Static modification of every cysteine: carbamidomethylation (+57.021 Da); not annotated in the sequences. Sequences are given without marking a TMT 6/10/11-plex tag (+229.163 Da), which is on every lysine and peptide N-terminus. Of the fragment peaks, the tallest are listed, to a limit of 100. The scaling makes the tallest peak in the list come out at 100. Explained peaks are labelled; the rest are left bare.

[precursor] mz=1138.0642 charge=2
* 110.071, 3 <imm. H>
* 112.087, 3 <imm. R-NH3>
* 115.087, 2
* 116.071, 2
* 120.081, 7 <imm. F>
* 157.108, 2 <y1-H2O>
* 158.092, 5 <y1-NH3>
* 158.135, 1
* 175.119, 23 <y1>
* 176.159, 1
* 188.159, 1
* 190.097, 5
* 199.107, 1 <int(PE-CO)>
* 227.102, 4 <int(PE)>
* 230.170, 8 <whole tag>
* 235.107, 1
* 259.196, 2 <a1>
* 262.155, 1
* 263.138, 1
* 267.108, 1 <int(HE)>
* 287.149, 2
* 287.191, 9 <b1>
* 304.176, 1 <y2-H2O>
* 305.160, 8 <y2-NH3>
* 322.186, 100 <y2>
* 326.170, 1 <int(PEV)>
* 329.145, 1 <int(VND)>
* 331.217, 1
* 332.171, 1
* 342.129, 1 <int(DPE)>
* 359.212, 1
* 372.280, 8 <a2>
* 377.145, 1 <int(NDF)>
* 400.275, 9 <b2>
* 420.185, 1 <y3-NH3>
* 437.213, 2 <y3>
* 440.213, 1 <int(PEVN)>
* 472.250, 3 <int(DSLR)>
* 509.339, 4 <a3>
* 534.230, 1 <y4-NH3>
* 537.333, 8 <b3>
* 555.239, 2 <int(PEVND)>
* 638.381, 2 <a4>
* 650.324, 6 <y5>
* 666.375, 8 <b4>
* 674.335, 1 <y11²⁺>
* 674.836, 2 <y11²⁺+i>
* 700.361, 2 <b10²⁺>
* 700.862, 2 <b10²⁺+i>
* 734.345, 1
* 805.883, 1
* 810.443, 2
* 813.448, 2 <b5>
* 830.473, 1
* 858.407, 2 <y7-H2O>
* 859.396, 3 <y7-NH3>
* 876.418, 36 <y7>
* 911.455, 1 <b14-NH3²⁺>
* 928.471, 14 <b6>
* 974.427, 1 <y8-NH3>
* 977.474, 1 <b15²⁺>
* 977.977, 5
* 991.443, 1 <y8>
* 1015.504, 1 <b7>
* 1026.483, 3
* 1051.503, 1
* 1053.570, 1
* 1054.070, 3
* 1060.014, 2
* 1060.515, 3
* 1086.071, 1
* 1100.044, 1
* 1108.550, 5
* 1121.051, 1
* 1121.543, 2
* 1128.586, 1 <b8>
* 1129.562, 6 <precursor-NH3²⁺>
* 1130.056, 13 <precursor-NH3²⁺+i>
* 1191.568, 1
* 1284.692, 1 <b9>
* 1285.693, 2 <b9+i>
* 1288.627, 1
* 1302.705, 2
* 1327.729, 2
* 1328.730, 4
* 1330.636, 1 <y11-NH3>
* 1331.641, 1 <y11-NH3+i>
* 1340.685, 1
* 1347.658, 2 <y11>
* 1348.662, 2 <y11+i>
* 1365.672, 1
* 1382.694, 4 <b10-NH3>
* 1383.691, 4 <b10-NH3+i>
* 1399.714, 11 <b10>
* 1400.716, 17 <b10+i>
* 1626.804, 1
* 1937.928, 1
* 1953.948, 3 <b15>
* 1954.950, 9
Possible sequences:
- GLHEFDSLRDPEVNDFR [firm, 99%]
Mods: only the fixed ones | Chemical formula: C97[13C]4H152N27[15N]O32 | Share of listed intensity explained: 83% | Backbone bonds with an ion: 14 of 16 | Residues whose order the peaks leave open: P11-E12, V13-N14

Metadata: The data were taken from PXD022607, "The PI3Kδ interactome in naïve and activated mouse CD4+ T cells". Taxonomy: Mus musculus. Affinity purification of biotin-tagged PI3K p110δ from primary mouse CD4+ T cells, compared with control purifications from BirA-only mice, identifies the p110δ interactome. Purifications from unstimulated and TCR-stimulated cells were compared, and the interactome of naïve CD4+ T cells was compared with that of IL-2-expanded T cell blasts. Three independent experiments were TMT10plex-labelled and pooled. Enzymatic digestion was performed using trypsin. The mass spectrometer used was Q Exactive Plus, with HCD as the fragmentation method.